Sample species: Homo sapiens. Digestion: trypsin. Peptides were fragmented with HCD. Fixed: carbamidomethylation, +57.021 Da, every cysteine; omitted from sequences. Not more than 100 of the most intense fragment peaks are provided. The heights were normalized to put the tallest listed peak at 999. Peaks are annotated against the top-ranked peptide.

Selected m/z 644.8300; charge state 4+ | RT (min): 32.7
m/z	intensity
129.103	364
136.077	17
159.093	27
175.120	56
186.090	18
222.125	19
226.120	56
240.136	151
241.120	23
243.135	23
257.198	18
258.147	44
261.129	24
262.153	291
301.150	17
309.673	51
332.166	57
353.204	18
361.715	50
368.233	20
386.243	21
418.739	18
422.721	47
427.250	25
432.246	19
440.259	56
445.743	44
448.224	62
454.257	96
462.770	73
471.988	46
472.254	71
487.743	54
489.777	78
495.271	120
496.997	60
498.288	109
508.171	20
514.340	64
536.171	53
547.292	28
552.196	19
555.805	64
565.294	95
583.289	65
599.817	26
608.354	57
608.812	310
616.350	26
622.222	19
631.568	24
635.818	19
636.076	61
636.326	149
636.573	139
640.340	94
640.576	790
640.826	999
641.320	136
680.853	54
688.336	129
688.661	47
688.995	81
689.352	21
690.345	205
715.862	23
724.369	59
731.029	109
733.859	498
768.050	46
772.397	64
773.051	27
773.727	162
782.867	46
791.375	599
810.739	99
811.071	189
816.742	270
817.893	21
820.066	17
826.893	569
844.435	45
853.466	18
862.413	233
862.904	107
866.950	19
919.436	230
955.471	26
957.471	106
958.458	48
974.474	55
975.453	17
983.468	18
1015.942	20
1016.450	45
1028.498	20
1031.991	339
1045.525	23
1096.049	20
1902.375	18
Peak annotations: [(136.08, "immonium Y"), (159.09, "immonium W"), (175.12, "y1"), (186.09, "int(NA)"), (226.12, "int(PQ)"), (240.14, "b2-H2O"), (241.12, "b2-NH3"), (257.20, "int(KK)"), (258.15, "b2"), (262.15, "y2"), (309.67, "y5(2+)"), (361.72, "b6-NH3(2+)"), (368.23, "b3-H2O"), (386.24, "b3"), (418.74, "b7-NH3(2+)"), (422.72, "y7(2+)"), (427.25, "b7(2+)"), (454.26, "b8-NH3(2+)"), (462.77, "b8(2+)"), (472.25, "y8(2+)"), (489.78, "b9-NH3(2+)"), (498.29, "b9(2+)"), (514.34, "b4"), (547.29, "b10-NH3(2+)"), (555.81, "b10(2+)"), (565.29, "y9(2+)"), (583.29, "int(PERAE)"), (608.81, "y10(2+)"), (640.58, "prec-NH3(4+)"), (640.83, "prec-NH3(4+) iso1"), (680.85, "b12(2+)"), (688.34, "y18(3+)"), (690.35, "y11(2+)"), (715.86, "b13-NH3(2+)"), (724.37, "b13(2+)"), (731.03, "y19(3+)"), (733.86, "y12(2+)"), (772.40, "b20(3+)"), (773.73, "y20(3+)"), (782.87, "y13-NH3(2+)"), (791.38, "y13(2+)"), (816.74, "y21(3+)"), (817.89, "y14-H2O(2+)"), (826.89, "y14(2+)"), (844.44, "y7"), (862.41, "y15(2+)"), (866.95, "b15(2+)"), (919.44, "y16(2+)"), (983.47, "y17(2+)"), (1031.99, "y18(2+)"), (1096.05, "y19(2+)")]
Interpretation: KEKKPQNAADSYSWVPERAESR 0.99
PTMs: none | Molecular formula: C111H174N34O37 | Calculated mass: 2575.2779 Da | Precursor mass error: +5.0 ppm | Intensity explained: 72% | Source protein: Complement component C1q receptor (CD93, Q9NPY3) | Measured neutral mass: 2575.291 Da | Residues whose order the peaks leave open: P16-E17, R18-E20